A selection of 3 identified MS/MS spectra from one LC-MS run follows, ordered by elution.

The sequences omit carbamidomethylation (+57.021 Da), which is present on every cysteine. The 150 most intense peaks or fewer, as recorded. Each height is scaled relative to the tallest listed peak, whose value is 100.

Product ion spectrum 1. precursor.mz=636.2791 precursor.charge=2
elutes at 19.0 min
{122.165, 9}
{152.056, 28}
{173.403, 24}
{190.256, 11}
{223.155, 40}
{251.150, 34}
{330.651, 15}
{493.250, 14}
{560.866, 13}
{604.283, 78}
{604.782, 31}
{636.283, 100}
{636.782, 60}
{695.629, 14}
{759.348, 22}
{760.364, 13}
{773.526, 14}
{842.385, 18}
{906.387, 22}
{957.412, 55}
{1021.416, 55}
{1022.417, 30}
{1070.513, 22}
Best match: HIDM(+15.99)PCTPER
Confidence in the match: 0.90
Mods: oxidation on M4
Molecular formula: C51H82N16O18S2
Protein: Carbon monoxide dehydrogenase large chain (cutL4, A0A0D8FQ56)
What each peak is: precursor++ (636.283), precursor-CH4SO++ (604.283), precursor++ isotope (636.782), y8 (1021.416), y8-CH4SO (957.412), a2 (223.155), b2 (251.150), precursor-CH4SO++ isotope (604.782), y8 isotope (1022.417), y7 (906.387), y6 (759.348), y7-CH4SO (842.385)

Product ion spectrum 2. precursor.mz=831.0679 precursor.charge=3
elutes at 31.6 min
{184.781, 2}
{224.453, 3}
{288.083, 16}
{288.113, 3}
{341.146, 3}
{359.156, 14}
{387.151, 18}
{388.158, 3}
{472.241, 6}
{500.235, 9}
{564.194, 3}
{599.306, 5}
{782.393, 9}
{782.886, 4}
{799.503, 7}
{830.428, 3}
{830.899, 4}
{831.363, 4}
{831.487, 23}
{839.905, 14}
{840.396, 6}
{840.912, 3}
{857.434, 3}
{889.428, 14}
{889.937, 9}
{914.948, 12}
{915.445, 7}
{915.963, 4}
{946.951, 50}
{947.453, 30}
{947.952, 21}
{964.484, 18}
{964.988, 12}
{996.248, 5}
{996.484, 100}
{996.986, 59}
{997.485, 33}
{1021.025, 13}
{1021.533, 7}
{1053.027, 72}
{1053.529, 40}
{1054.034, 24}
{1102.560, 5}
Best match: GDDVIVDVDEGVRPETTM(+15.99)ESLAK
Confidence in the match: 0.90
Mods: oxidation on M18
Molecular formula: C103H171N27O42S
Protein: Probable acetyl-CoA acetyltransferase (FEAC_16510, A0A0D8FTW0)
What each peak is: y18++ (996.484), y19++ (1053.027), y18++ isotope (996.986), y17++ (946.951), y19++ isotope (1053.529), y18++ 2nd isotope (997.485), y17++ isotope (947.453), y19++ 2nd isotope (1054.034), y17++ 2nd isotope (947.952), y18-CH4SO++ (964.484), b4 (387.151), b3 (288.083), y15++ (839.905), a4 (359.156), y19-CH4SO++ (1021.025), y17-CH4SO++ (914.948), y18-CH4SO++ isotope (964.988), b5 (500.235), y14++ (782.393), y19-CH4SO++ isotope (1021.533), y17-CH4SO++ isotope (915.445), a5 (472.241), y20++ (1102.560), b6 (599.306), b4 isotope (388.158)

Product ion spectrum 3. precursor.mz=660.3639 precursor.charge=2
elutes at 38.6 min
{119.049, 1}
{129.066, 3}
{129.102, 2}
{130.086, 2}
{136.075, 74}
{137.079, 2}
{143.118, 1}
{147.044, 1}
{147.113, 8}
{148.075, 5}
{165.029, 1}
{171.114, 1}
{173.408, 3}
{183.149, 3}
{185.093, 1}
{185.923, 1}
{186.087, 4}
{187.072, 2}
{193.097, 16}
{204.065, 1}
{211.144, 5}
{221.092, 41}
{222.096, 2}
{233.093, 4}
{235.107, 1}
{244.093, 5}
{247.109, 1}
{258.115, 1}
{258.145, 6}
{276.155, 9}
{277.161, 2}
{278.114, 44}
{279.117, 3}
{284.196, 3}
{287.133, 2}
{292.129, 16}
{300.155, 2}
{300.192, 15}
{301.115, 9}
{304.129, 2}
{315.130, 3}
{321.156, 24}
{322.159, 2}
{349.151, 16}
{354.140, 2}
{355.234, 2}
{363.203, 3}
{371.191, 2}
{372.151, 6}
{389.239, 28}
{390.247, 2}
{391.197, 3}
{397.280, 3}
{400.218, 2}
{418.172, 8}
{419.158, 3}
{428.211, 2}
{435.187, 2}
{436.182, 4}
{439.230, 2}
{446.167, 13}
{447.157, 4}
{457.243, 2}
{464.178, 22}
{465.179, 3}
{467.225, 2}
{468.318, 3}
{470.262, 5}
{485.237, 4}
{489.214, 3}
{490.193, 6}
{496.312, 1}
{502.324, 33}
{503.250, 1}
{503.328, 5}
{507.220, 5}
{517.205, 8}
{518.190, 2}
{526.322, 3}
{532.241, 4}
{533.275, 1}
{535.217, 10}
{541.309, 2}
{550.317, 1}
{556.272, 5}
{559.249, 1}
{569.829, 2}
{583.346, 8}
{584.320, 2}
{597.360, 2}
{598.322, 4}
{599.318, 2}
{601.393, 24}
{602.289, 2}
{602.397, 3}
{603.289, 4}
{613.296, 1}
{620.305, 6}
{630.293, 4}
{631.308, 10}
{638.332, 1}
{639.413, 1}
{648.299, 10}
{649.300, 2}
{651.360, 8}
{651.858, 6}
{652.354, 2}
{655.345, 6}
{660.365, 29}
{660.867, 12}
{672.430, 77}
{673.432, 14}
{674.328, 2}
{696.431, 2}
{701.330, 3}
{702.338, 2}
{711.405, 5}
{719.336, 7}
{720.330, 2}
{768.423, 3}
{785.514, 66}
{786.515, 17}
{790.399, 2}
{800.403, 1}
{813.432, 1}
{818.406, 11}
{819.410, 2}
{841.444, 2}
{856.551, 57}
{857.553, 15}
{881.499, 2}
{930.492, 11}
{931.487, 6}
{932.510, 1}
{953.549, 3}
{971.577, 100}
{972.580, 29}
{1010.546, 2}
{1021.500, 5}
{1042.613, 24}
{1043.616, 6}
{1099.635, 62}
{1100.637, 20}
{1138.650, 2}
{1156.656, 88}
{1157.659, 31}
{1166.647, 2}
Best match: YGGADALAVILEK
Confidence in the match: 0.99
Mods: none
Molecular formula: C60H98N14O19
Protein: Uncharacterized protein (FEAC_13820, A0A0D8FUC7)
What each peak is: y9 (971.577), y12 (1156.656), y6 (672.430), Y immonium (136.075), y7 (785.514), y11 (1099.635), y8 (856.551), b3 (278.114), b2 (221.092), y4 (502.324), y12 isotope (1157.659), precursor++ (660.365), y9 isotope (972.580), y3 (389.239), y5 (601.393), y10 (1042.613), a4 (321.156), b5 (464.178), y11 isotope (1100.637), y7 isotope (786.515), b4 (349.151), a2 (193.097), y8 isotope (857.553), y6 isotope (673.432), b5-H2O (446.167), precursor++ isotope (660.867), b9 (818.406), b7 (648.299), b6 (535.217), y2 (276.155), int GGAD (301.115), y1 (147.113), precursor-H2O++ (651.360), b6-H2O (517.205), b8 (719.336), y10 isotope (1043.616), y2-H2O (258.145), a7 (620.305), precursor-H2O++ isotope (651.858), int GAD (244.093), y4 isotope (503.328), a6 (507.220), b7-H2O (630.293), a5 (436.182), int GGA (186.087), y5 isotope (602.397), b3 isotope (279.117), b8-H2O (701.330), int GADA (315.130), int LAV (284.196), b5 isotope (465.179), int LAVI (397.280), int GA (129.066), Y immonium isotope (137.079), int DAL (300.155), int ADAL (371.191), y12-H2O (1138.650), int ALAV (355.234), y12-H2O++ (569.829), b2 isotope (222.096), b9 isotope (819.410), int AD (187.072), a4 isotope (322.159), y1-NH3 (130.086), y3 isotope (390.247), b8-H2O isotope (702.338), b7 isotope (649.300), y1-H2O (129.102), y2 isotope (277.161), precursor-H2O++ 2nd isotope (652.354), y11++ (550.317), int AV (171.114), int AV-CO (143.118)

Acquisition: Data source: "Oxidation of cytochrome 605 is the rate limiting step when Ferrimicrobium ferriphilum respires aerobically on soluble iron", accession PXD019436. Taxon: Ferrimicrobium acidiphilum DSM 19497. Conditions of this sample: strain: DSM 19497; material: cells. Cleaved with trypsin. Spectra were recorded on Orbitrap Fusion using HCD fragmentation.